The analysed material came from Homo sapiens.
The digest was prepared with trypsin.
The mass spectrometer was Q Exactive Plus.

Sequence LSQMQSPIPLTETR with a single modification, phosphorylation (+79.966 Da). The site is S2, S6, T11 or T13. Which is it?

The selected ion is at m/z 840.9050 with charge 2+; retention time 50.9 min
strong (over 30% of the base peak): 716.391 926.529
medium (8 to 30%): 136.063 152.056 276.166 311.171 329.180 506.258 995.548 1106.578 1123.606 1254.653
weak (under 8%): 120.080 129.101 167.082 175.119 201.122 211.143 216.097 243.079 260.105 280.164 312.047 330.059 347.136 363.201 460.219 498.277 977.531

Ion evidence (b2 at 201.122, b3 at 329.180 and b4 at 460.219) fits S6, not S2. The assignment to S6 agrees with y4 at 506.258, y6 at 716.391 and y8 at 926.529, while the assignment to T11 does not. The site that agrees with y2 at 276.166, y6 at 716.391 and y8 at 926.529 is S6 and not T13. Localized to S6: LSQMQS(+79.97)PIPLTETR.

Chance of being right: 99%
Fragment matches: 175.119 y1 | 201.122 b2 | 211.143 int. PI | 216.097 int. SQ | 260.105 int. QM | 276.166 y2 | 311.171 b3-H2O | 329.180 b3 | 347.136 int. SQM | 460.219 b4 | 498.277 y9-H3PO4++ | 506.258 y4 | 716.391 y6 | 926.529 y8 | 995.548 y9-H3PO4 | 1123.606 y10-H3PO4 | 1254.653 y11-H3PO4